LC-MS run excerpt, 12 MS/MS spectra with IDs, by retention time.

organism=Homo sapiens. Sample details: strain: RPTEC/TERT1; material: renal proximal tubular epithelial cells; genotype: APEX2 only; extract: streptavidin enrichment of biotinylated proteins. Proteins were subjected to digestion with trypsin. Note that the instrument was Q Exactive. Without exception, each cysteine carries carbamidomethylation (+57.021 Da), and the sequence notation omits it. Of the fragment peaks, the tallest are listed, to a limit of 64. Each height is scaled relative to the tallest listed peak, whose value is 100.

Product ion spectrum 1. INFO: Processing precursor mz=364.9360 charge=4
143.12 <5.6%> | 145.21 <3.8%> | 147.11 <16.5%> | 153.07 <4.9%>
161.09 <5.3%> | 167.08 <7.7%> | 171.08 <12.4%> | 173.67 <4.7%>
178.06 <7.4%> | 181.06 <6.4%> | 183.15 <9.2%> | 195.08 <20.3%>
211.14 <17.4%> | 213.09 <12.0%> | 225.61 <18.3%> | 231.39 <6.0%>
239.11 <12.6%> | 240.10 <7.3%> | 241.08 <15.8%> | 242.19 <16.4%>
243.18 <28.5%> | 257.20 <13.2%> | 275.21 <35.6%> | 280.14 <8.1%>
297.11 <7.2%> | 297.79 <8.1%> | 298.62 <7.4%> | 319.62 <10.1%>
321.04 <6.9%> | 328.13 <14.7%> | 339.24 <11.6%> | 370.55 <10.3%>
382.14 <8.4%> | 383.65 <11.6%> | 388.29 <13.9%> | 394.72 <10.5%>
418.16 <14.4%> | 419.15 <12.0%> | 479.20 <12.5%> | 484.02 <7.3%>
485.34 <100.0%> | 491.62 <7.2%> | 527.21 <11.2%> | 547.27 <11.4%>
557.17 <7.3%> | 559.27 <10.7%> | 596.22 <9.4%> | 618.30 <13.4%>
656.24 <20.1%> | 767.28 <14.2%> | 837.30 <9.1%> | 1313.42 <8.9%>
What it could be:
- QETHCQSTPLKK (probable, 90%)
Backbone bonds with an ion: 5 of 11
Species: Homo sapiens
Precursor neutral mass: 1455.715 Da
Marked peaks: y1 (147.11), y2 (275.21), y3 (388.29), y4 (485.34), y4^2 (243.18), b5 (656.24), y2-H2O (257.20), b2-H2O (240.10), b2-NH3 (241.08), b5-H2O^2 (319.62), b6-NH3 (767.28), b6-H2O^2 (383.65), PL-CO internal (183.15), PL internal (211.14), TH internal (239.11), LK internal (242.19), PLK internal (339.24)

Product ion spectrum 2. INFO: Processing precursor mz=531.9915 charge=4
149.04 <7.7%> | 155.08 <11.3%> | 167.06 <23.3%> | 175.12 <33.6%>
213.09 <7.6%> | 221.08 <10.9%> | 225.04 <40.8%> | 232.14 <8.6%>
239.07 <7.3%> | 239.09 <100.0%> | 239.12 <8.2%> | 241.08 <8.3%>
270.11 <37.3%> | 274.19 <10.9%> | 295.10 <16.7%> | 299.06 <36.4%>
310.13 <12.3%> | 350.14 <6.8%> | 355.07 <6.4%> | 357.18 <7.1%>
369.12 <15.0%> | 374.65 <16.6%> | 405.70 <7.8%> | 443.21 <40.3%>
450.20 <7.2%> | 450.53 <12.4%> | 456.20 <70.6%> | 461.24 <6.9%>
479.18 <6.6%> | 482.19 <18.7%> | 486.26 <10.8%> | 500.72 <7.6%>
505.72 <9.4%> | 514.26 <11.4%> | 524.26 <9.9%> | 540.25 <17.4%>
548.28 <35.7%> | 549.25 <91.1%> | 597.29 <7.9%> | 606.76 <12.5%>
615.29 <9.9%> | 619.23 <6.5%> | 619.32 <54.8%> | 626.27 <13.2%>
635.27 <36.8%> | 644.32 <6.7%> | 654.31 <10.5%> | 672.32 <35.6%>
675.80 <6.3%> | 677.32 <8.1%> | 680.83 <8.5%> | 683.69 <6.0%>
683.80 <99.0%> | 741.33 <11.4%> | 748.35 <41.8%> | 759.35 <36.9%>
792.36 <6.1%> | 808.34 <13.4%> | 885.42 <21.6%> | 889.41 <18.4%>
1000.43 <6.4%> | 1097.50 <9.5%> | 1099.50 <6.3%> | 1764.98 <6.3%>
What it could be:
- KVEEEGSPGDPDHEASTQGR (confident, 99%)
Backbone bonds with an ion: 14 of 19
Species: Homo sapiens
Precursor neutral mass: 2123.937 Da
Marked peaks: y1 (175.12), y2 (232.14), y4 (461.24), y5 (548.28), y6 (619.32), y7 (748.35), y8 (885.42), y8^2 (443.21), y9 (1000.43), y9^2 (500.72), y10 (1097.50), y10^2 (549.25), y11^2 (606.76), y12^2 (635.27), y13^2 (683.80), y13^3 (456.20), b4 (486.26), b6 (672.32), b7 (759.35), y10-H2O^2 (540.25), y12-H2O^2 (626.27), b5-H2O (597.29), b6-H2O (654.31), b7-H2O (741.33), b10-H2O^2 (505.72), a6 (644.32), PG internal (155.08), DP internal (213.09), PGD internal (270.11), PDH internal (350.14), PDHE internal (479.18), PGDPD internal (482.19)

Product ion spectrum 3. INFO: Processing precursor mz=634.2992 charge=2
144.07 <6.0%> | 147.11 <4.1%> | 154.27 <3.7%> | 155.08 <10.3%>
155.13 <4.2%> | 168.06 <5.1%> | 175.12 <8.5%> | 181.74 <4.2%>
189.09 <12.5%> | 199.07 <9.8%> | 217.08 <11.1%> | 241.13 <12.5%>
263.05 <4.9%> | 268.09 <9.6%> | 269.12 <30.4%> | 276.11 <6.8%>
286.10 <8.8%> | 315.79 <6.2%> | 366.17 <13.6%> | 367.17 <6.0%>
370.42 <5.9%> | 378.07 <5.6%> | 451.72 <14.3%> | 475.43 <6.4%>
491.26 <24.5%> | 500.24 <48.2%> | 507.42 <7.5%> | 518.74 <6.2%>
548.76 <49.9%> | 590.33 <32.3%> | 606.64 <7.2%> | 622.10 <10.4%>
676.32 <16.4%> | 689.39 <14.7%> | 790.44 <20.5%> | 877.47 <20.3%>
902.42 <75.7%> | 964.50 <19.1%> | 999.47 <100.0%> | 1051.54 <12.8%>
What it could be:
- GGGPPPEAETAER (probable, 90%)
Backbone bonds with an ion: 5 of 12
Species: Homo sapiens
Precursor neutral mass: 1266.584 Da
Marked peaks: y1 (175.12), y6 (676.32), y8 (902.42), y8^2 (451.72), y9 (999.47), y9^2 (500.24), y10^2 (548.76), b4 (269.12), b5 (366.17), a4 (241.13), GP internal (155.08)

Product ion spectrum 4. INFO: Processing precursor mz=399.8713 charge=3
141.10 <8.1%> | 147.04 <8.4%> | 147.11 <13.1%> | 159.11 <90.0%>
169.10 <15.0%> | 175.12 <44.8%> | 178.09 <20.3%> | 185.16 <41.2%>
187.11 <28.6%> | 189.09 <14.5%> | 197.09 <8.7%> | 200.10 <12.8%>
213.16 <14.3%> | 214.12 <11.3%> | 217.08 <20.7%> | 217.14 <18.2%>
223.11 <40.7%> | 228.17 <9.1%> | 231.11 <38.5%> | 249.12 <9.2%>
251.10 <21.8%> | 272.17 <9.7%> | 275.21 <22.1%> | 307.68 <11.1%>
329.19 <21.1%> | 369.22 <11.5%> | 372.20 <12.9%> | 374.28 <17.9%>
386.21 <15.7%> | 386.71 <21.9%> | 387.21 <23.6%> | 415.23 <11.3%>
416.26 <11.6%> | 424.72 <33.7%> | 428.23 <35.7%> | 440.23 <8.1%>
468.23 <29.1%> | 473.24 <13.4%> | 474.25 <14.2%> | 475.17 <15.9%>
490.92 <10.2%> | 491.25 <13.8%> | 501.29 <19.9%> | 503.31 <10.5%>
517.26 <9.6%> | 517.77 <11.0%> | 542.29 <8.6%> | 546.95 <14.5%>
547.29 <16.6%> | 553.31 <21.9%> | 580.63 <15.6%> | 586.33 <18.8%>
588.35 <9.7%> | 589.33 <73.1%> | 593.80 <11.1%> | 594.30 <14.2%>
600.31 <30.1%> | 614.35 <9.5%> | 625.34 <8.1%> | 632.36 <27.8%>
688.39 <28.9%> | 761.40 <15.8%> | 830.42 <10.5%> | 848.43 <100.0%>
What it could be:
- YSVSEEEVKK (confident, 99%)
Backbone bonds with an ion: 9 of 9
Species: Homo sapiens
Precursor neutral mass: 1196.592 Da
Marked peaks: y1 (147.11), y2 (275.21), y3 (374.28), y4 (503.31), y5 (632.36), y6 (761.40), y7 (848.43), y7^2 (424.72), y8^2 (474.25), y9^2 (517.77), b2 (251.10), y5-H2O (614.35), y5-H2O^2 (307.68), y6-H2O^2 (372.20), y7-H2O (830.42), a2 (223.11), SEEE internal (475.17)

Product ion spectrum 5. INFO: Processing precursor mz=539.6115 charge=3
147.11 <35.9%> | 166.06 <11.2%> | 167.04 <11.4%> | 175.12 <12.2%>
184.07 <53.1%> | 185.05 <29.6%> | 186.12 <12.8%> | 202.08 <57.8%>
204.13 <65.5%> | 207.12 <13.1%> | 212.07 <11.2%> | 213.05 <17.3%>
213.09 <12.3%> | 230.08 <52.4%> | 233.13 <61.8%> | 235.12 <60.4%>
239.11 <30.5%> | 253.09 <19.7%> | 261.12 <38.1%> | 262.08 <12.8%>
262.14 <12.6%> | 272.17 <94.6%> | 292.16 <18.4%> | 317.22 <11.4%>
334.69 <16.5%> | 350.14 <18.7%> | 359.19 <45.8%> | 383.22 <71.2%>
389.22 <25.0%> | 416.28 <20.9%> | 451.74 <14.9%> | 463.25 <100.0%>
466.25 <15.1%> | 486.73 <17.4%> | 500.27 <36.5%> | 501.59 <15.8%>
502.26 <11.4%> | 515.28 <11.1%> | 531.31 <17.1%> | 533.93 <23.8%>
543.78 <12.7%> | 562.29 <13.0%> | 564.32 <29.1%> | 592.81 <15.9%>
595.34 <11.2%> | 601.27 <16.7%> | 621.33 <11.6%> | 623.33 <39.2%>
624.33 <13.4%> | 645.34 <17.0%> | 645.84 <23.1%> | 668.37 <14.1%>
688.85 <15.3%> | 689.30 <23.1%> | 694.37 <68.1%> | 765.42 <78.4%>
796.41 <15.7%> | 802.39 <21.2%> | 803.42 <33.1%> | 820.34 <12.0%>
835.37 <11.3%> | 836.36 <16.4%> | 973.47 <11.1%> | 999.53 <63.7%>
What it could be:
- NDPYKPHPHDLVGK (confident, 99%)
Backbone bonds with an ion: 12 of 13
Species: Homo sapiens
Precursor neutral mass: 1615.813 Da
Marked peaks: y1 (147.11), y2 (204.13), y4 (416.28), y5 (531.31), y6 (668.37), y6^2 (334.69), y7 (765.42), y7^2 (383.22), y8^2 (451.74), y9 (999.53), y9^2 (500.27), y10^2 (564.32), y11^2 (645.84), y12^2 (694.37), y12^3 (463.25), y13^3 (501.59), b2 (230.08), b10^2 (601.27), y2-H2O (186.12), b2-H2O (212.07), b2-NH3 (213.05), b7-NH3 (835.37), a2 (202.08), prec-NH3^3 (533.93), PH-CO internal (207.12), DP internal (213.09), PY-CO internal (233.13), PH internal (235.12), HD internal (253.09), PY internal (261.12), YK internal (292.16), PHD internal (350.14), PYK internal (389.22), PYKPH internal (623.33)

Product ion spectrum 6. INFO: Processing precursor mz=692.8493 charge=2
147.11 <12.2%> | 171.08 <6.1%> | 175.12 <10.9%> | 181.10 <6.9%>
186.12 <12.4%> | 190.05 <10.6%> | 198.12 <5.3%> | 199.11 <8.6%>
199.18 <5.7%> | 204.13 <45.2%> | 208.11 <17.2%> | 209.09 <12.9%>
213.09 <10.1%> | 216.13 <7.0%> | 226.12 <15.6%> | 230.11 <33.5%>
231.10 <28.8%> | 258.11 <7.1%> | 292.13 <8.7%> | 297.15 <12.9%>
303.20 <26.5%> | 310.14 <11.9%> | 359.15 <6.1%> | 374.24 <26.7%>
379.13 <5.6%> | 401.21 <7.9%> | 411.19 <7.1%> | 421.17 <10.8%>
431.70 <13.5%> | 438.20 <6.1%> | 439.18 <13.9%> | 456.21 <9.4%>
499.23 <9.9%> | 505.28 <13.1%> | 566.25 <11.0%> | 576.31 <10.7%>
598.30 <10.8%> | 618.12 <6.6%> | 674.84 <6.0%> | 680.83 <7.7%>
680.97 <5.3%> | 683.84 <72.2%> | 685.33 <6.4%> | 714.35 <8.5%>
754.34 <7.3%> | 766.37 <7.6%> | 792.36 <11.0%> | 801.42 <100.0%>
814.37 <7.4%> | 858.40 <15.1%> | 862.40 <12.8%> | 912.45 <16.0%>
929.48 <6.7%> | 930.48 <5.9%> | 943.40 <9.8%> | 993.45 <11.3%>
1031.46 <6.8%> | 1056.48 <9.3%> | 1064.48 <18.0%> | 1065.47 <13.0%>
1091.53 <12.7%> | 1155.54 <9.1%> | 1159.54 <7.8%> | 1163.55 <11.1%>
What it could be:
- QPTEQPQAMAVGK (confident, 99%)
Backbone bonds with an ion: 9 of 12
Species: Homo sapiens
Precursor neutral mass: 1383.684 Da
Marked peaks: y1 (147.11), y2 (204.13), y3 (303.20), y4 (374.24), y5 (505.28), y6 (576.31), y8 (801.42), y8^2 (401.21), y9 (929.48), b2 (226.12), b4 (456.21), y2-H2O (186.12), y9-NH3 (912.45), b2-H2O (208.11), b2-NH3 (209.09), b3-NH3 (310.14), b4-H2O (438.20), b4-NH3 (439.18), b5-H2O (566.25), b8-H2O (862.40), b10-H2O (1064.48), b10-NH3 (1065.47), b11-H2O (1163.55), a2 (198.12), prec-H2O^2 (683.84), PT-H2O internal (181.10), PT internal (199.11), TE-H2O internal (213.09), EQ-CO internal (230.11), TE internal (231.10), EQ internal (258.11), PQA internal (297.15), TEQ internal (359.15), PQAMA internal (499.23), PQAMAV internal (598.30)

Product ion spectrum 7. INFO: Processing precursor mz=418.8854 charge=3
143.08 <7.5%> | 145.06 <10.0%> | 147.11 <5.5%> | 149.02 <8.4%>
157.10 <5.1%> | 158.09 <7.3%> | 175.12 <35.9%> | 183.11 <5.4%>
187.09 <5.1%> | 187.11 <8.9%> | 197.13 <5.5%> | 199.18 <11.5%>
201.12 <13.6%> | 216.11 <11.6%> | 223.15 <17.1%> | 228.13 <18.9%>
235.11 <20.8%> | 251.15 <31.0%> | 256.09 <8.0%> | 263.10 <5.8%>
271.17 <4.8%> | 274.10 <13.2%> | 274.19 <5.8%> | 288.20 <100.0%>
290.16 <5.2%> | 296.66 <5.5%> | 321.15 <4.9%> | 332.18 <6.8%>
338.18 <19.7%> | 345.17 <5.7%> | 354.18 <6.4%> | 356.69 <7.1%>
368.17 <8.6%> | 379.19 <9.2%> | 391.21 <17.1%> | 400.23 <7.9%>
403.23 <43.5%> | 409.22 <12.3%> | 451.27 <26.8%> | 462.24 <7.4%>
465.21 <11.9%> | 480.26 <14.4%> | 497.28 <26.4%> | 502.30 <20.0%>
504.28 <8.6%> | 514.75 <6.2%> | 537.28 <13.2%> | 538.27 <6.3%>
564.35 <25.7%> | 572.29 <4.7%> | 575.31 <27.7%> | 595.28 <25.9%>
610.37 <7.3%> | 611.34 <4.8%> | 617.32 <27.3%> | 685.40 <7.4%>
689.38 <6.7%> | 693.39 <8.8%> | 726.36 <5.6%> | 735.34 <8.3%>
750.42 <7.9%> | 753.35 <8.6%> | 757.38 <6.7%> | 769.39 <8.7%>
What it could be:
- HLGTAGTDVDLR (confident, 99%)
Backbone bonds with an ion: 9 of 11
Species: Homo sapiens
Precursor neutral mass: 1253.634 Da
Marked peaks: y1 (175.12), y2 (288.20), y3 (403.23), y4 (502.30), y5 (617.32), b2 (251.15), b4 (409.22), b5 (480.26), b6 (537.28), b8 (753.35), y1-NH3 (158.09), y2-NH3 (271.17), y7-H2O (757.38), y7-H2O^2 (379.19), b3-H2O (290.16), b4-H2O (391.21), b5-H2O (462.24), b8-H2O (735.34), b8-H2O^2 (368.17), a2 (223.15), GTD-H2O internal (256.09), GTD internal (274.10)

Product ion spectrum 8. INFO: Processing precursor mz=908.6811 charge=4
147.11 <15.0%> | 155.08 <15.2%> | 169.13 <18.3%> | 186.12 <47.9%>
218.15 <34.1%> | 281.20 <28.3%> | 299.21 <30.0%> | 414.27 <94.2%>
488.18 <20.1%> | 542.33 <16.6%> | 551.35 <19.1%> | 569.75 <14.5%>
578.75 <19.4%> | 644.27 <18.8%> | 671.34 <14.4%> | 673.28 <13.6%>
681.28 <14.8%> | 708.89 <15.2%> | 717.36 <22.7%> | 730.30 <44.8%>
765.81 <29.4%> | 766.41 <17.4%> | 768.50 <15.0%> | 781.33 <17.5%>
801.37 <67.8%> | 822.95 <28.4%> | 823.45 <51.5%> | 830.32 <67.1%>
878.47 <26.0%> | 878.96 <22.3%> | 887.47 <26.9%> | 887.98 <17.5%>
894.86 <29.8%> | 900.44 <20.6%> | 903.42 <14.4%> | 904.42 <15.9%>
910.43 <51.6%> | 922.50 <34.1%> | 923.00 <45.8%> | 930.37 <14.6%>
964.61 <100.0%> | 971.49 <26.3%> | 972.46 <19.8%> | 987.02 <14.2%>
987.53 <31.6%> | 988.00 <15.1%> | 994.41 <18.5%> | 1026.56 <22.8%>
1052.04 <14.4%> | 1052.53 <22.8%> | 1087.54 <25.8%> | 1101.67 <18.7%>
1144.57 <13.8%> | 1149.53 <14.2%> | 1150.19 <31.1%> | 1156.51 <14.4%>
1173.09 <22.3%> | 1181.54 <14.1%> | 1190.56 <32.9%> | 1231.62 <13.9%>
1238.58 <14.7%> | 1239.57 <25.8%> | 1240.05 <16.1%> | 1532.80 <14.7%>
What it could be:
- GKLEGADHSCTMGDAEEAQIDDEAHPVLLQPVAK (confident, 99%)
Backbone bonds with an ion: 21 of 33
Species: Homo sapiens
Precursor neutral mass: 3630.695 Da
Marked peaks: y1 (147.11), y2 (218.15), y4 (414.27), y5 (542.33), y7 (768.50), y9 (964.61), y10 (1101.67), y10^2 (551.35), y13^2 (708.89), y14^2 (766.41), y15^2 (822.95), y17^2 (922.50), y18^2 (987.02), y21^2 (1144.57), y22^2 (1173.09), y23^2 (1238.58), y32^3 (1149.53), b2 (186.12), b3 (299.21), b7 (671.34), b11 (1156.51), b11^2 (578.75), b12^2 (644.27), b14^2 (730.30), b15^2 (765.81), b16^2 (830.32), b17^2 (894.86), b18^2 (930.37), b19^2 (994.41), y16-NH3^2 (878.47), b3-H2O (281.20), b11-H2O^2 (569.75), prec-NH3^4 (904.42), y15^2+i (823.45)

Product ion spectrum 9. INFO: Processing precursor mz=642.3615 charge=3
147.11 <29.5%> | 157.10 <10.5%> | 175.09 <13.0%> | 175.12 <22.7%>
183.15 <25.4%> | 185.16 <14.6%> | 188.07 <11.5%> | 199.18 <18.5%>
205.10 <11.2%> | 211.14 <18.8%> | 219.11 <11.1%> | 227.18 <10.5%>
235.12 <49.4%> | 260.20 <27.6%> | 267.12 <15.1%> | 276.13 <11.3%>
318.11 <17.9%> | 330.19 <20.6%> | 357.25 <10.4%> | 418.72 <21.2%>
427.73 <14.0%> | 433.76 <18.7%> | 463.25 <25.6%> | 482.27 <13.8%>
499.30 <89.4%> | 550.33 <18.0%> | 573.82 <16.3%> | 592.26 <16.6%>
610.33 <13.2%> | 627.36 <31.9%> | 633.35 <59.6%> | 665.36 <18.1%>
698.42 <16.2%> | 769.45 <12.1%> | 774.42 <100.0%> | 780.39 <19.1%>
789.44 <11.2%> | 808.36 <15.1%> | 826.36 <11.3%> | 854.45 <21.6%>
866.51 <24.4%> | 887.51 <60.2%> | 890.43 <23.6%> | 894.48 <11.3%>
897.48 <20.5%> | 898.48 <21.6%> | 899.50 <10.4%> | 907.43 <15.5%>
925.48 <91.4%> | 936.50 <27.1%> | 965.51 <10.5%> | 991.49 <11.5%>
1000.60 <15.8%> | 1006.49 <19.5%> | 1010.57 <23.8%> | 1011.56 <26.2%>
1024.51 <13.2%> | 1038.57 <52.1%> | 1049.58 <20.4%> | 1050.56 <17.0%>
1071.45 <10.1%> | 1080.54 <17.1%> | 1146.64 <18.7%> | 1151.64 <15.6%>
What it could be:
- RPISQQSGAIIFQPINR (probable, 90%)
Backbone bonds with an ion: 7 of 16
Species: Homo sapiens
Precursor neutral mass: 1924.063 Da
Marked peaks: y1 (175.12), y4 (499.30), y5 (627.36), y6 (774.42), y7 (887.51), y8 (1000.60), b8 (854.45), b8^2 (427.73), b9 (925.48), b9^2 (463.25), b10 (1038.57), y4-NH3 (482.27), y5-NH3 (610.33), b8-H2O^2 (418.72), a9 (897.48), a10 (1010.57), PI-CO internal (183.15), II-CO internal (199.18), PI internal (211.14), II internal (227.18), FQ internal (276.13)

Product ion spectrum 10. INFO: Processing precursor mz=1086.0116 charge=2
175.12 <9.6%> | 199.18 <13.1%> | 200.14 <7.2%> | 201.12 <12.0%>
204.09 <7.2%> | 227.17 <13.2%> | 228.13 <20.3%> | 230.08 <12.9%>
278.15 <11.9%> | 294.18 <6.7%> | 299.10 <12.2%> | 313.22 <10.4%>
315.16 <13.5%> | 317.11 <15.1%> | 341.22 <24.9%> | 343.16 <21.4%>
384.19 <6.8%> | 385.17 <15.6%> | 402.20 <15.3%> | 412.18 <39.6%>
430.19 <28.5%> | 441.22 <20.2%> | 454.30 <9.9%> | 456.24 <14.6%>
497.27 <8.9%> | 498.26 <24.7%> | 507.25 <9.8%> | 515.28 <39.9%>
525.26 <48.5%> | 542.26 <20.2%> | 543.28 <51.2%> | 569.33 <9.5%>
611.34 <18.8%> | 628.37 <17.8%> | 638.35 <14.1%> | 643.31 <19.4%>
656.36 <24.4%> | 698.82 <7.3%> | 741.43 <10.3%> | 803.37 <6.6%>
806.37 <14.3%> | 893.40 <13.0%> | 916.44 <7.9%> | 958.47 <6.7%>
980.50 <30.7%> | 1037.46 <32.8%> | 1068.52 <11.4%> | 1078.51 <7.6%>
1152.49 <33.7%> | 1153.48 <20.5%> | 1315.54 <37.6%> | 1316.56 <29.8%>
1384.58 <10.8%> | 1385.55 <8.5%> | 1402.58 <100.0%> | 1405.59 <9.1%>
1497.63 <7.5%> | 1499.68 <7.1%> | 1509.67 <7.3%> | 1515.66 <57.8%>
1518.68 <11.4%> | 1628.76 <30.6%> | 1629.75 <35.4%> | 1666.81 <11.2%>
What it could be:
- LSDGGLLLSYDGSSYTTYMK (confident, 99%)
Backbone bonds with an ion: 14 of 19
Species: Homo sapiens
Precursor neutral mass: 2170.009 Da
Marked peaks: y2 (278.15), y3 (441.22), y4 (542.26), y5 (643.31), y6 (806.37), y7 (893.40), y9 (1037.46), y10 (1152.49), y11 (1315.54), y12 (1402.58), y13 (1515.66), y14 (1628.76), b2 (201.12), b5 (430.19), b6 (543.28), b7 (656.36), b16 (1629.75), y12-H2O (1384.58), y12-NH3 (1385.55), y13-H2O (1497.63), b5-H2O (412.18), b6-H2O (525.26), b7-H2O (638.35), a5 (402.20), a6 (515.28), a7 (628.37), LL-CO internal (199.18), LL internal (227.17), GGL internal (228.13), DGG internal (230.08), SDGG internal (317.11), GGLL internal (341.22), DGGL internal (343.16)

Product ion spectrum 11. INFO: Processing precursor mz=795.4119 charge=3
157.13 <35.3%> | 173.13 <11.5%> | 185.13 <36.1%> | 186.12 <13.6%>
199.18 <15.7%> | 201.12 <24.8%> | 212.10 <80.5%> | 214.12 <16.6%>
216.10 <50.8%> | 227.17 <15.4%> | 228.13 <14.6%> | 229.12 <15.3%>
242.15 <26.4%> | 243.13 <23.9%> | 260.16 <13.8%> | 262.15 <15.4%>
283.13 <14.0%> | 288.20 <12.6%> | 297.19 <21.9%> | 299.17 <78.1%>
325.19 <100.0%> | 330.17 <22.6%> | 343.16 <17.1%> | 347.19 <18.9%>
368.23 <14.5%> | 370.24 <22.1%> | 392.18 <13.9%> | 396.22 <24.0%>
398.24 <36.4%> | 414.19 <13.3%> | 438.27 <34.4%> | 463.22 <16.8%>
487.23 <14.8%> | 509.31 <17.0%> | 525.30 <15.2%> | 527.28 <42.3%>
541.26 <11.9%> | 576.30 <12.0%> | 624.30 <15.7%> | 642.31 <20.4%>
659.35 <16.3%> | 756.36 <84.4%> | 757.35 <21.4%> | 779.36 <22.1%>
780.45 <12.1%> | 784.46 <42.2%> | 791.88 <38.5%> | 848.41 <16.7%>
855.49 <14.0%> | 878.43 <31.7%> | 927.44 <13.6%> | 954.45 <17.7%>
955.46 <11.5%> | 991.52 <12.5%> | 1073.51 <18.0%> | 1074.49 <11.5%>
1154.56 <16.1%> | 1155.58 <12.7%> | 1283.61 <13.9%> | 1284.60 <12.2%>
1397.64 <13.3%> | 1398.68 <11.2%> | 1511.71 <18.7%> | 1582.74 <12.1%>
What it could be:
- ALYDLLIAPMEGGLMHSSGPVGR (probable, 90%)
Backbone bonds with an ion: 10 of 22
Species: Homo sapiens
Precursor neutral mass: 2383.214 Da
Marked peaks: y7 (659.35), y9 (927.44), y12 (1154.56), y13 (1283.61), y13^2 (642.31), y15 (1511.71), y15^2 (756.36), y16 (1582.74), y16^2 (791.88), y17^2 (848.41), b2 (185.13), b4 (463.22), b5 (576.30), y8-NH3 (779.36), y14-NH3 (1397.64), b7-H2O (784.46), b8-H2O (855.49), a2 (157.13), GGL internal (228.13), LYD internal (392.18)
Likely co-fragmented peptide: ALNVEPDGTGLTCSLAPNIISQL (3+), giving y2 (260.16), b3 (299.17), y3 (347.19), b4 (398.24), b5 (527.28), b10 (954.45)

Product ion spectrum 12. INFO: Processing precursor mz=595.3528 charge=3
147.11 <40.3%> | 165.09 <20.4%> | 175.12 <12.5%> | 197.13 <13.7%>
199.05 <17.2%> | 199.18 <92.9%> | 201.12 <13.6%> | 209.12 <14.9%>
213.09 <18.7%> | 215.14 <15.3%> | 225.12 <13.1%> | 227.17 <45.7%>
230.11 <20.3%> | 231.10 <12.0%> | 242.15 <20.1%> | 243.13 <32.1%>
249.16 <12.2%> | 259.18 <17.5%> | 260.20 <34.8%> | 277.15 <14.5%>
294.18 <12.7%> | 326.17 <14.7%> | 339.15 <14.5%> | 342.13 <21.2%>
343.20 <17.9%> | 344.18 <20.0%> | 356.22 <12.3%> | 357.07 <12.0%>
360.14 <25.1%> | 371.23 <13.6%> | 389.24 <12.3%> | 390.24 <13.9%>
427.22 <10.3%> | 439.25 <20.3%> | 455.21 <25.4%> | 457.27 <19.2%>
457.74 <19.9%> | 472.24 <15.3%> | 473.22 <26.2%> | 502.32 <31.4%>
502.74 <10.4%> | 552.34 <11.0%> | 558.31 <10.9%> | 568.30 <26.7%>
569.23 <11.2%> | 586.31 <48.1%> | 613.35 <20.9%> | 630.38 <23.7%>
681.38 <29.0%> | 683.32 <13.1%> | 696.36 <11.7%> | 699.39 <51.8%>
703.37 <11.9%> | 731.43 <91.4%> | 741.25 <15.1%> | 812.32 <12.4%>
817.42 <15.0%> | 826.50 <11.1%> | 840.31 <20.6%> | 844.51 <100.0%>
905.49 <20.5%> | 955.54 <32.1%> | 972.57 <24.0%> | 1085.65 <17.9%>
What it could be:
- LIETELLQLTQLELK (confident, 99%)
Backbone bonds with an ion: 13 of 14
Species: Homo sapiens
Precursor neutral mass: 1783.037 Da
Marked peaks: y1 (147.11), y2 (260.20), y3 (389.24), y4 (502.32), y5 (630.38), y6 (731.43), y7 (844.51), y8 (972.57), y9 (1085.65), b2 (227.17), b3 (356.22), b4 (457.27), b5 (586.31), b6 (699.39), y3-H2O (371.23), y5-NH3 (613.35), y7-H2O (826.50), y8-NH3 (955.54), b4-H2O (439.25), b5-H2O (568.30), b6-H2O (681.38), a2 (199.18), a5 (558.31), LT-H2O internal (197.13), ET-H2O internal (213.09), LT internal (215.14), IE-H2O internal (225.12), TQ internal (230.11), ET internal (231.10), LQ internal (242.15), IE internal (243.13), IET-H2O internal (326.17), ETE-H2O internal (342.13), QLT internal (343.20), IET internal (344.18), ETE internal (360.14), TQLE internal (472.24), IETE internal (473.22)